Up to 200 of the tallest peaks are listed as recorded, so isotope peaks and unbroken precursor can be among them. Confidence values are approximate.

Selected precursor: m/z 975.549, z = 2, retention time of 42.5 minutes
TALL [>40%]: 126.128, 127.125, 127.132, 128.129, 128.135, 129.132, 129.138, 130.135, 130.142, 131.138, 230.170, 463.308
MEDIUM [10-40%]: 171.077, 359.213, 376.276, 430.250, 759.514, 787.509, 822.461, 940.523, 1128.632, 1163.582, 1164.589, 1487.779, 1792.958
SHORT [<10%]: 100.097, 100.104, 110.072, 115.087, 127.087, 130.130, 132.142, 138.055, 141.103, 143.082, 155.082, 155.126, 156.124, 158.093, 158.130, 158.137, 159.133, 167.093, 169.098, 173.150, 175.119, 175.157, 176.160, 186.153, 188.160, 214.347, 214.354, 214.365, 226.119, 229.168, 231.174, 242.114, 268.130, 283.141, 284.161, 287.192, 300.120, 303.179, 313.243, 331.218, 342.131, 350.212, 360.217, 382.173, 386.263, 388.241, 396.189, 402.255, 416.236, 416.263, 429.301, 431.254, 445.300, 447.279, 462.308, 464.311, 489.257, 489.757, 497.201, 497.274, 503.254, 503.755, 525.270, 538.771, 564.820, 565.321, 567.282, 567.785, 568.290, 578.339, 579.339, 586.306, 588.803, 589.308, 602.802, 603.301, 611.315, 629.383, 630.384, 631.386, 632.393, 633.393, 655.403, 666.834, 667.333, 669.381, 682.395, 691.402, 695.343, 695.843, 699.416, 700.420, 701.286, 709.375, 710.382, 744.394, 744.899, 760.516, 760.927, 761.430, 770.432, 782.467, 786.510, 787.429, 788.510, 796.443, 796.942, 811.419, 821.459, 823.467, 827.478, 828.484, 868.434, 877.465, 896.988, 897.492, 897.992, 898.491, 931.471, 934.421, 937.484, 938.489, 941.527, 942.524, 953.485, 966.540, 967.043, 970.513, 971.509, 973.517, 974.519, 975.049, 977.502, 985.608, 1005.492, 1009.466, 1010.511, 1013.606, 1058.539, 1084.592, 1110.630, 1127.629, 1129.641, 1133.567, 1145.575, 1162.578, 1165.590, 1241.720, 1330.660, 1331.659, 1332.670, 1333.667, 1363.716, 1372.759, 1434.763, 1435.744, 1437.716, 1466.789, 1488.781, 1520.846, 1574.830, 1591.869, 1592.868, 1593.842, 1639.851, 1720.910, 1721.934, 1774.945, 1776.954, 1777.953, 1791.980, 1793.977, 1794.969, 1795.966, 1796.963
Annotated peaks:
m/z 376.276: y1 +K[+229.1629]
m/z 463.308: y2 +S
m/z 578.339: y3 +D
m/z 709.375: y4 +M
m/z 822.461: y5 +L
m/z 937.484: y6 +D
m/z 1163.582: y8 +PE
m/z 1520.846: y9 +K[+229.1629]
m/z 760.927: y9++
m/z 1591.869: y10 +A
m/z 796.443: y10++
m/z 359.213: b1 +[+229.1629]-E
m/z 430.250: b2 +A
m/z 787.509: b3 +K[+229.1629]
m/z 1013.606: b5 +PE
m/z 1128.632: b6 +D
m/z 564.820: b6++
m/z 1241.720: b7 +L
m/z 1372.759: b8 +M
m/z 1487.779: b9 +D
m/z 744.394: b9++
m/z 1574.830: b10 +S
m/z 445.300: y2-H2O
m/z 1145.575: y8-H2O
m/z 787.429: y10-H2O++
m/z 1110.630: b6-H2O
m/z 331.218: a1
m/z 402.255: a2
m/z 759.514: a3
m/z 985.608: a5
m/z 966.540: precursor-H2O++
m/z 342.131: int PED
m/z 429.301: int AK[+229.1629]
m/z 655.403: int AK[+229.1629]PE
m/z 701.286: int PEDLMD
m/z 230.170: tag ion
m/z 126.128: reporter
m/z 127.125: reporter
m/z 127.132: reporter
m/z 128.129: reporter
m/z 128.135: reporter
m/z 129.132: reporter
m/z 129.138: reporter
m/z 130.130: reporter
m/z 130.135: reporter
m/z 130.142: reporter
m/z 131.138: reporter
m/z 132.142: reporter 13C
m/z 231.174: tag ion 13C
m/z 360.217: b1 13C
m/z 431.254: b2 13C
m/z 464.311: y2 13C
m/z 565.321: b6++ 13C
m/z 579.339: y3 13C
m/z 710.382: y4 13C
m/z 744.899: b9++ 13C
m/z 760.516: a3 13C
m/z 761.430: y9++ 13C
m/z 788.510: b3 13C
m/z 796.942: y10++ 13C
m/z 823.467: y5 13C
m/z 938.489: y6 13C
m/z 1129.641: b6 13C
m/z 1164.589: y8 13C
m/z 1165.590: y8 13C2
m/z 1488.781: b9 13C
m/z 1592.868: y10 13C
Peptide: [+229.1629]-EAK[+229.1629]PEDLMDSK[+229.1629]
Probability correct: 99%
Modifications: a TMT 6/10/11-plex tag on the N-terminus, a TMT 6/10/11-plex tag on K3 and a TMT 6/10/11-plex tag on K11; Chemical formula: C76[13C]12H147N16[15N]3O27S; Cleavages seen: 9 of 10; Organism: Mus musculus

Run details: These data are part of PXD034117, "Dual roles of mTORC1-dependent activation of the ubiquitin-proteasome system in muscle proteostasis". Material from Mus musculus was analysed. The sample: material: skeletal muscle. Protein cleavage by trypsin. Acquisition instrument: Q Exactive HF.